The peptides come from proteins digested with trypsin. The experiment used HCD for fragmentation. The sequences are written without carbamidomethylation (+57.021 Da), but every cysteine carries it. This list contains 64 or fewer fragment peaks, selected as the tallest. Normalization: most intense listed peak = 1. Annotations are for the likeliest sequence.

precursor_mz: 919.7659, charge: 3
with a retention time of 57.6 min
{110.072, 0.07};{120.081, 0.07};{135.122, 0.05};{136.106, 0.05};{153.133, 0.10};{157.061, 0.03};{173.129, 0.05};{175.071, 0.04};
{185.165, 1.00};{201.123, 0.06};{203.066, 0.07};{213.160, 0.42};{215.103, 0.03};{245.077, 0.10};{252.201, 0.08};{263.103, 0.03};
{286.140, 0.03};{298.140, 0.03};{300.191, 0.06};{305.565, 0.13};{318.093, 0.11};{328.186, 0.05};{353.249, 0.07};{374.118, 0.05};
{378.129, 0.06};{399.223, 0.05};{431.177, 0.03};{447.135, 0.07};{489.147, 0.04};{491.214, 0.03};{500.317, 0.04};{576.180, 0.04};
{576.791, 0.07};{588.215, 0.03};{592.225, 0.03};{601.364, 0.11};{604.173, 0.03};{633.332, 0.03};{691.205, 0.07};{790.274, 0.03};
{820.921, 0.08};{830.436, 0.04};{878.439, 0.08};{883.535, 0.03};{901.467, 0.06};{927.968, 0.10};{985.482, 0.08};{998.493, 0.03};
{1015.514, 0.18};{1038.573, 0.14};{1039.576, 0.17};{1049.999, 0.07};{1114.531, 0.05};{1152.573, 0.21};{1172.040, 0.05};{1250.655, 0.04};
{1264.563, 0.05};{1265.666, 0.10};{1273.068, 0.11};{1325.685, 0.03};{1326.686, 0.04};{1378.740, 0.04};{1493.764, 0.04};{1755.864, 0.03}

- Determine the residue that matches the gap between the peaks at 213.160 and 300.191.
  They sit 87.031 apart, and that matches serine (S) (residue mass 87.032).

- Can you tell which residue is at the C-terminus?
  Lysine, i.e. K.

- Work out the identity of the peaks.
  [(185.165, "a2"), (213.160, "b2"), (1152.573, "y10"), (1015.514, "y9"), (1273.068, "y22²⁺"), (318.093, "SDD internal"), (601.364, "y5"), (245.077, "DE internal"), (927.968, "y16²⁺"), (153.133, "y1"), (1265.666, "y11"), (252.201, "y2"), (820.921, "y14²⁺"), (878.439, "y15²⁺"), (985.482, "y17²⁺"), (120.081, "F immonium"), (110.072, "H immonium"), (203.066, "SD internal"), (353.249, "y3"), (447.135, "SDDE internal"), (1049.999, "y18²⁺"), (576.791, "y10²⁺"), (201.123, "LS internal"), (300.191, "b3"), (901.467, "y8"), (378.129, "DFD internal"), (374.118, "DEE internal"), (1172.040, "y20²⁺"), (173.129, "LS-CO internal"), (1114.531, "y19²⁺"), (135.122, "y1-H2O"), (136.106, "y1-NH3"), (175.071, "SD-CO internal"), (489.147, "DDEE internal"), (500.317, "y4"), (830.436, "y7"), (1378.740, "y12"), (1493.764, "y13"), (491.214, "DFDI internal"), (633.332, "y11²⁺"), (1755.864, "y15"), (215.103, "DV internal"), (431.177, "LSDD internal"), (263.103, "DF internal"), (998.493, "y9-NH3")]

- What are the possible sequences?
  VLSDDEEDVDFDIIHNANDTFTVK(+6.02)
Match probability: 99%
Runners-up: none in contention